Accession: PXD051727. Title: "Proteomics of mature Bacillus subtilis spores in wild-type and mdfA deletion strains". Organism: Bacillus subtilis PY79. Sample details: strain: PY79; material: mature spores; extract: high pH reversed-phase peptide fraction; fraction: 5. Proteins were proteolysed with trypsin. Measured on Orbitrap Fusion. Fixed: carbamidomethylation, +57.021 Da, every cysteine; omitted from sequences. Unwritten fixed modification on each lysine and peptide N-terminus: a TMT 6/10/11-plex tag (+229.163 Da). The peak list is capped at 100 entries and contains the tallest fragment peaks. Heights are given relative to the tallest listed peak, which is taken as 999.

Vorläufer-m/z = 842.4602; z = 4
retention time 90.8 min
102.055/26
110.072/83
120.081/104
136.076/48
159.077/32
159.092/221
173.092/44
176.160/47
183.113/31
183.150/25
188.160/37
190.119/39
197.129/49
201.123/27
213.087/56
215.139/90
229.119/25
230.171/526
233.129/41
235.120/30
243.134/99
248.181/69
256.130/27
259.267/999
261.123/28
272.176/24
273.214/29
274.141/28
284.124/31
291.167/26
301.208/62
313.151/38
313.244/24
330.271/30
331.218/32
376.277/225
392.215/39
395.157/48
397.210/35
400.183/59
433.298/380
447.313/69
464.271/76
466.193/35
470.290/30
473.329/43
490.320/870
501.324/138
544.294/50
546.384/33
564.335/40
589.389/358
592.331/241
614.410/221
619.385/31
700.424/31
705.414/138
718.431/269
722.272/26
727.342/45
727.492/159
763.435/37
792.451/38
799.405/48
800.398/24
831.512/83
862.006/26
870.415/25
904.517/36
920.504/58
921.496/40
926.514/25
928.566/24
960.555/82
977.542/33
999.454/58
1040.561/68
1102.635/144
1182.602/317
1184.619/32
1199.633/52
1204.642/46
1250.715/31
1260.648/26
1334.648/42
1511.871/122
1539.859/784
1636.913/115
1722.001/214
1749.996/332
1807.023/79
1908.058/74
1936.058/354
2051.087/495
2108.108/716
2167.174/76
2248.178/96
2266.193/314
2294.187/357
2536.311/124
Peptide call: AYQISQFDKPIGEN[Deamidated]GWIEIEVGGK - probable
Modified residues: deamidation on N14 | Formula: C146[13C]12H243N32[15N]3O45 | Precursor error: +0.0 ppm | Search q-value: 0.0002 | Source protein: Aspartyl/glutamyl-tRNA(Asn/Gln) amidotransferase subunit B (gatB, O30509) | Position in protein: 89-112 | Protein's organism: Bacillus subtilis | Measured neutral mass: 3365.812 Da | Stretches of unproven order: F7-D8
Fragment matches: y1 = 376.277, y2 = 433.298, y3 = 490.320, y4 = 589.389, y5 = 718.431, y6 = 831.512, y7 = 960.555, b1 = 301.208, b2 = 464.271, b3 = 592.331, b4 = 705.414, b5 = 792.451, b6 = 920.504, b8 = 1182.602, b9 = 1539.859, b10 = 1636.913, b11 = 1749.996, b12 = 1807.023, b13 = 1936.058, b14 = 2051.087, b15 = 2108.108, b16 = 2294.187, b18 = 2536.311, y5-H2O = 700.424, a1 = 273.214, a3 = 564.335, a9 = 1511.871, a11 = 1722.001, a13 = 1908.058, a16 = 2266.193, internal IS-H2O = 183.113, internal IS = 201.123, internal IE-CO = 215.139, internal EV = 229.119, internal IE = 243.134, internal PIGE = 397.210, Imm-E = 102.055, Imm-F = 120.081, Imm-Y = 136.076, Imm-W = 159.092, tag ion = 230.171